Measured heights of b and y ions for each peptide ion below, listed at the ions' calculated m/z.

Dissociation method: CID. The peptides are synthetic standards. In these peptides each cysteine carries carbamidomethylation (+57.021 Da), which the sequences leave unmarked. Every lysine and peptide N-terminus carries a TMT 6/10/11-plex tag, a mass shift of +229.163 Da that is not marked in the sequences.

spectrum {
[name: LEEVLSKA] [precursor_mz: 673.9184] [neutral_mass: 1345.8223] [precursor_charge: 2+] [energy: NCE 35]
"#","mass/charge","Rel. Int.","annotation"
"1","343.25","27","b1+"
"2","447.31","18","y2+"
"3","472.30","50","b2+"
"4","502.79","2","y7++"
"5","534.34","48","y3+"
"6","601.34","66","b3+"
"7","629.39","100","b7++"
"8","647.43","52","y4+"
"9","700.41","44","b4+"
"10","746.50","44","y5+"
"11","813.49","40","b5+"
"12","875.54","45","y6+"
"13","900.52","15","b6+"
"14","1004.58","48","y7+"
}

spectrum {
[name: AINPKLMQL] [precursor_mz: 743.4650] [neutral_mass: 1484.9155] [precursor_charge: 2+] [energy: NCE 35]
"#","mass/charge","Rel. Int.","annotation"
"1","260.16","1","y2+"
"2","301.21","22","b1+"
"3","414.29","22","b2+"
"4","431.28","1","y5++"
"5","479.80","1","y6++"
"6","491.83","25","b5++"
"7","528.33","37","b3+"
"8","548.37","58","b6++"
"9","613.89","61","b7++"
"10","625.39","1","b4+"
"11","677.92","100","b8++"
"12","861.54","3","y5+"
"13","958.60","58","y6+"
"14","982.64","3","b5+"
"15","1072.64","38","y7+"
"16","1095.73","5","b6+"
"17","1185.72","20","y8+"
"18","1226.77","5","b7+"
}

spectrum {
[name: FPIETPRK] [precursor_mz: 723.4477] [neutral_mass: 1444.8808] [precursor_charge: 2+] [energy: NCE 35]
"#","mass/charge","Rel. Int.","annotation"
"1","365.74","2","y4++"
"2","376.28","13","y1+"
"3","377.24","41","b1+"
"4","474.29","2","b2+"
"5","535.81","20","b7++"
"6","587.38","5","b3+"
"7","629.43","7","y3+"
"8","716.42","11","b4+"
"9","730.48","12","y4+"
"10","817.47","5","b5+"
"11","859.52","5","y5+"
"12","972.60","2","y6+"
"13","1069.66","100","y7+"
"14","1070.62","46","b7+"
}

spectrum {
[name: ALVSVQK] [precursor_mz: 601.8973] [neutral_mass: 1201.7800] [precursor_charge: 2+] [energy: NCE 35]
"#","mass/charge","Rel. Int.","annotation"
"1","301.21","31","b1+"
"2","345.72","10","y4++"
"3","376.28","72","y1+"
"4","395.26","4","y5++"
"5","414.29","59","b2+"
"6","504.33","33","y2+"
"7","513.36","67","b3+"
"8","690.43","100","y4+"
"9","699.46","20","b5+"
"10","789.50","50","y5+"
"11","827.52","25","b6+"
"12","902.59","26","y6+"
}

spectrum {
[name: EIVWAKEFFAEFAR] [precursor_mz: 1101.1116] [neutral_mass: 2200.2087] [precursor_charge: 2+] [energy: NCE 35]
"#","mass/charge","Rel. Int.","annotation"
"1","359.21","64","b1+"
"2","393.22","17","y3+"
"3","444.22","22","y7++"
"4","472.30","93","b2+"
"5","522.27","11","y4+"
"6","571.37","83","b3+"
"7","593.30","21","y5+"
"8","657.89","11","b7++"
"9","687.37","4","y9++"
"10","722.89","21","y10++"
"11","731.43","16","b8++"
"12","740.37","30","y6+"
"13","757.44","60","b4+"
"14","804.96","21","b9++"
"15","815.93","41","y11++"
"16","828.48","47","b5+"
"17","840.48","41","b10++"
"18","865.47","54","y12++"
"19","887.44","100","y7+"
"20","905.00","75","b11++"
"21","922.01","97","y13++"
"22","978.54","18","b12++"
"23","1014.06","59","b13++"
"24","1016.48","82","y8+"
"25","1185.74","39","b6+"
"26","1314.78","47","b7+"
"27","1373.74","57","y9+"
"28","1444.78","77","y10+"
"29","1461.85","14","b8+"
"30","1608.92","8","b9+"
"31","1630.86","75","y11+"
"32","1679.96","11","b10+"
"33","1729.93","27","y12+"
"34","1809.00","27","b11+"
"35","1843.01","15","y13+"
"36","1956.07","9","b12+"
}

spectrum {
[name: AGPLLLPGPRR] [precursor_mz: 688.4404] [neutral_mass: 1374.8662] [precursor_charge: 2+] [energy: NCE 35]
"#","mass/charge","Rel. Int.","annotation"
"1","301.21","7","b1+"
"2","358.23","7","b2+"
"3","455.28","1","b3+"
"4","485.29","2","y4+"
"5","509.83","2","y9++"
"6","538.34","6","y10++"
"7","568.37","9","b4+"
"8","582.35","22","y5+"
"9","601.38","50","b10++"
"10","681.45","18","b5+"
"11","695.43","2","y6+"
"12","794.53","40","b6+"
"13","808.52","4","y7+"
"14","891.59","1","b7+"
"15","921.60","1","y8+"
"16","948.61","3","b8+"
"17","1018.65","5","y9+"
"18","1075.67","6","y10+"
"19","1201.76","100","b10+"
}

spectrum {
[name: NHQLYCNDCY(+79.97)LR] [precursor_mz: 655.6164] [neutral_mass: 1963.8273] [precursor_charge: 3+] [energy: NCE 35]
"#","mass/charge","Rel. Int.","annotation"
"1","241.14","4","b2++"
"2","288.20","2","y2+"
"3","305.17","54","b3++"
"4","344.21","6","b1+"
"5","346.14","2","y4++"
"6","361.71","46","b4++"
"7","403.65","1","y5++"
"8","443.24","25","b5++"
"9","460.67","2","y6++"
"10","481.27","32","b2+"
"11","523.26","13","b6++"
"12","531.23","8","y3+"
"13","540.69","13","y7++"
"14","580.28","14","b7++"
"15","609.33","20","b3+"
"16","622.22","100","y8++"
"17","637.79","42","b8++"
"18","678.76","3","y9++"
"19","691.26","17","y4+"
"20","717.81","3","b9++"
"21","722.41","18","b4+"
"22","742.79","3","y10++"
"23","806.29","15","y5+"
"24","811.32","4","y11++"
"25","839.32","5","b10++"
"26","885.48","11","b5+"
"27","895.87","8","b11++"
"28","920.33","23","y6+"
"29","1045.51","3","b6+"
"30","1080.36","12","y7+"
"31","1243.43","15","y8+"
"32","1356.51","3","y9+"
}

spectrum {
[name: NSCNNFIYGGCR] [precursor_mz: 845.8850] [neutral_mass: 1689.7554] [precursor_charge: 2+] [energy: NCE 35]
"#","mass/charge","Rel. Int.","annotation"
"1","335.15","3","y2+"
"2","344.21","22","b1+"
"3","392.17","7","y3+"
"4","431.25","13","b2+"
"5","449.19","31","y4+"
"6","493.73","2","y8++"
"7","550.75","3","y9++"
"8","591.28","14","b3+"
"9","612.26","67","y5+"
"10","630.77","3","y10++"
"11","674.28","8","y11++"
"12","705.32","23","b4+"
"13","725.34","36","y6+"
"14","819.36","41","b5+"
"15","872.41","21","y7+"
"16","966.43","70","b6+"
"17","986.45","19","y8+"
"18","1079.51","100","b7+"
"19","1100.49","24","y9+"
"20","1242.58","59","b8+"
"21","1260.52","29","y10+"
"22","1299.60","17","b9+"
"23","1347.56","49","y11+"
"24","1356.62","12","b10+"
"25","1516.65","22","b11+"
}

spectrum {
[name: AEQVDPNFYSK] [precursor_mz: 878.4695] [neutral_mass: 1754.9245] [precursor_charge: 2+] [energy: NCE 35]
"#","mass/charge","Rel. Int.","annotation"
"1","301.21","2","b1+"
"2","376.28","2","y1+"
"3","430.25","7","b2+"
"4","463.31","5","y2+"
"5","558.31","9","b3+"
"6","626.37","5","y3+"
"7","657.38","8","b4+"
"8","772.40","100","b5+"
"9","773.44","24","y4+"
"10","984.54","95","y6+"
"11","1099.56","9","y7+"
"12","1130.57","3","b8+"
"13","1198.63","4","y8+"
"14","1293.63","3","b9+"
"15","1326.69","4","y9+"
"16","1380.66","2","b10+"
"17","1455.73","2","y10+"
}